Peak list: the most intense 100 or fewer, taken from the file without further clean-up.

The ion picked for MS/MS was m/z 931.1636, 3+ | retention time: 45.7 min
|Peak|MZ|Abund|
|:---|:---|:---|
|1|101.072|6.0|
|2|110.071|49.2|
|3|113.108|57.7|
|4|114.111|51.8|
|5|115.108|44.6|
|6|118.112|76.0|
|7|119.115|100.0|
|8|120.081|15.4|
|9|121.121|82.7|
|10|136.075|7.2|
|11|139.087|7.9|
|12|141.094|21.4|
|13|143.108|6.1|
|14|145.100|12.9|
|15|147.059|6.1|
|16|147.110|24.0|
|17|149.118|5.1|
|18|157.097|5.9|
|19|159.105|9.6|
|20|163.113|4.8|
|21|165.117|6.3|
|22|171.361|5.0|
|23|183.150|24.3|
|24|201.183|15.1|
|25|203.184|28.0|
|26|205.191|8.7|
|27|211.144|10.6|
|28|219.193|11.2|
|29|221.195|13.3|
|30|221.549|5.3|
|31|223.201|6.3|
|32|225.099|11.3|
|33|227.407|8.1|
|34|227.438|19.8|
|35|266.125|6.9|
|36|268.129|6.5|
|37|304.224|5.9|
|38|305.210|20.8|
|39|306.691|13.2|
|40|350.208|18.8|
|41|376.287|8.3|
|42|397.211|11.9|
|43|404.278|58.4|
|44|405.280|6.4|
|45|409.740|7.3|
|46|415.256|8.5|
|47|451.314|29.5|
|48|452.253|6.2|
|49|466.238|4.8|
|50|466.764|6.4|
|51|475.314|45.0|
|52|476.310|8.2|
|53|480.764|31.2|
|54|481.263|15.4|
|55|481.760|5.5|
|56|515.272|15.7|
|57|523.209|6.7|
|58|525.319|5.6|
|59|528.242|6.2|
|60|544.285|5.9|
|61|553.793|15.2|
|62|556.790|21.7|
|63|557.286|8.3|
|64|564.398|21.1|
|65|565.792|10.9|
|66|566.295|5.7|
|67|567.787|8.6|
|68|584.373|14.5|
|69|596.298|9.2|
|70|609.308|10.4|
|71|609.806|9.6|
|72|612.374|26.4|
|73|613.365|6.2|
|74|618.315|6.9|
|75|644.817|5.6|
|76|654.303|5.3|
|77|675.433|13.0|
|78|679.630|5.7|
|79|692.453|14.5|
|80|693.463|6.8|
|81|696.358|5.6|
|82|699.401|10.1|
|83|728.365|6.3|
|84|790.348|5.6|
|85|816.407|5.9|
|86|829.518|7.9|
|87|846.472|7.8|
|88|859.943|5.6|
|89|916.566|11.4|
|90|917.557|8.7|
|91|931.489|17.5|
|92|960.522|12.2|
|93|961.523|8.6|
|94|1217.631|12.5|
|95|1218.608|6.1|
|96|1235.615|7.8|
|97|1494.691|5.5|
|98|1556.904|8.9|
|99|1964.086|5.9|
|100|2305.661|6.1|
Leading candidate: [+304.2054]-VAHSFNC[+71.0371]TPIEGMLSHQLK[+304.2054] (confidence 90%)
Formula: C109[13C]14H199N33[15N]2O34S2; Calculated mass: 2790.4770 Da; Precursor mass error: -2.9 ppm; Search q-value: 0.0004; Measured neutral mass: 2790.469 Da; Residues whose order the peaks leave open: P9-G12, M13-L14
Ions assigned: 451.314: y1; 564.398: y2; 692.453: y3; 829.518: y4; 415.256: y4++; 916.566: y5; 1556.904: y11; 404.278: b1; 475.314: b2; 612.374: b3; 306.691: b3++; 699.401: b4; 350.208: b4++; 846.472: b5; 960.522: b6; 480.764: b6++; 567.787: b7++; 1235.615: b8; 618.315: b8++; 816.407: b12++; 675.433: y3-NH3; 1218.608: b8-NH3; 609.308: b8-H2O++; 376.287: a1; 584.373: a3; 183.150: internal-PI-CO; 211.144: internal-PI; 225.099: internal-HS; 266.125: internal-HQ; 466.238: internal-LSHQ; 101.072: Imm-Q; 110.071: Imm-H; 305.210: tag ion; 113.108: reporter; 114.111: reporter; 115.108: reporter; 118.112: reporter; 119.115: reporter; 121.121: reporter; 405.280: b1 iso1; 481.263: b6++ iso1; 481.760: b6++ iso2; 609.806: b8-H2O++ iso1; 693.463: y3 iso1; 961.523: b6 iso1

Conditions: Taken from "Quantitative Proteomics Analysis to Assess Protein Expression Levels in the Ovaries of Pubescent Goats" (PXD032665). The biological source of the sample is Capra hircus. Experimental condition: strain: Anhui white goat; material: ovary; itraq mix: prepubertal and pubertal ovaries. Protease: trypsin. Mass spectrometer: Q Exactive HF.